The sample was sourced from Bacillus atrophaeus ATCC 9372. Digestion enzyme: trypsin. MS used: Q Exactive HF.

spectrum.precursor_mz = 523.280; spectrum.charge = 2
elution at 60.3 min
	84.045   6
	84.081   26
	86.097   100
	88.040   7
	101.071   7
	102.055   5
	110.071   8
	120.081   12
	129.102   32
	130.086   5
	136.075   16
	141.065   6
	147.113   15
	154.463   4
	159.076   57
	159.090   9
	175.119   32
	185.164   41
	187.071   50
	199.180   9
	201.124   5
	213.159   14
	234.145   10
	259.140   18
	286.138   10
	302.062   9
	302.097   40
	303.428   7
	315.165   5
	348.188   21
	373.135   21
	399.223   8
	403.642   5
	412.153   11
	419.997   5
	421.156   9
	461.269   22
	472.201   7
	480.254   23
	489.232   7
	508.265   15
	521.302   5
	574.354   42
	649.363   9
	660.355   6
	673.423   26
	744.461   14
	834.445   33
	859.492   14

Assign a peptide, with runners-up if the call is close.
DADAVILNSK, probability 99%

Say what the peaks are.
147.113 y1 | 234.145 y2 | 348.188 y3 | 461.269 y4 | 574.354 y5 | 673.423 y6 | 744.461 y7 | 859.492 y8 | 187.071 b2 | 302.097 b3 | 373.135 b4 | 472.201 b5 | 129.102 y1-H2O | 130.086 y1-NH3 | 88.040 a1 | 159.076 a2 | 185.164 internal VI-CO | 213.159 internal VI | 286.138 internal DAV | 315.165 internal LNS | 399.223 internal DAVI | 84.081 imm. K-NH3 | 86.097 imm. L/I

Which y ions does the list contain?
y1, y2, y3, y4, y5, y6, y7 and y8.

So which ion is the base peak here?
The peak at m/z 86.097 is imm. L/I: the immonium ion of leucine or isoleucine.